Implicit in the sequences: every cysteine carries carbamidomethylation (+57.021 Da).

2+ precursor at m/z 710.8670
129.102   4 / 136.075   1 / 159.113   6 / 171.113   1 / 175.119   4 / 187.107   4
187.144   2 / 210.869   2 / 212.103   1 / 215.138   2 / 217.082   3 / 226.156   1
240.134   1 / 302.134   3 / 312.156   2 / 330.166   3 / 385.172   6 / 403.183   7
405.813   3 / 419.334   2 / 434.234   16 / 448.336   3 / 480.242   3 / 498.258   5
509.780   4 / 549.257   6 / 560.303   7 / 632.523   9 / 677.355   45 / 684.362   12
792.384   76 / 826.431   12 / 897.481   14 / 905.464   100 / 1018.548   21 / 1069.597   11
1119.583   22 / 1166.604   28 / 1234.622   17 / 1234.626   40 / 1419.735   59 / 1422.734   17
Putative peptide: SVDTLLDKDSATR
Match probability: 0.99
Modifications: none | Chemical formula: C58H101N17O24 | Theoretical neutral mass: 1419.7205 Da | Bonds covered: 9 of 12
Fragment matches:
129.102   4 ? / 136.075   1 ? / 159.113   6 a2 / 171.113   1 ? / 175.119   4 y1 / 187.107   4 b2
187.144   2 internal TL-CO / 210.869   2 ? / 212.103   1 ? / 215.138   2 internal TL / 217.082   3 internal DT / 226.156   1 ?
240.134   1 ? / 302.134   3 b3 / 312.156   2 internal DTL-H2O / 330.166   3 internal DTL / 385.172   6 b4-H2O / 403.183   7 b4
405.813   3 ? / 419.334   2 ? / 434.234   16 y4 / 448.336   3 ? / 480.242   3 ? / 498.258   5 b5-H2O
509.780   4 y9 2+ / 549.257   6 y5 / 560.303   7 y10 2+ / 632.523   9 ? / 677.355   45 y6 / 684.362   12 ?
792.384   76 y7 / 826.431   12 ? / 897.481   14 ? / 905.464   100 y8 / 1018.548   21 y9 / 1069.597   11 ?
1119.583   22 ? / 1166.604   28 ? / 1234.622   17 ? / 1234.626   40 y11 / 1419.735   59 ? / 1422.734   17 ?

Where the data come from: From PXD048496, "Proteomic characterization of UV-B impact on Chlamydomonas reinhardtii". Organism(s): Chlamydomonas reinhardtii. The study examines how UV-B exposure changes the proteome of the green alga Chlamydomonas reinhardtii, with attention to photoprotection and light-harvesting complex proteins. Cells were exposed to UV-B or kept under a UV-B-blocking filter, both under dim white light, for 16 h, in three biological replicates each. Sample details: material: cells, membrane-enriched pellet; treatment: control (UV-B blocked); time: 16 h; medium: High Salt Medium. Proteolysis was carried out with trypsin. Data were collected on Q Exactive HF.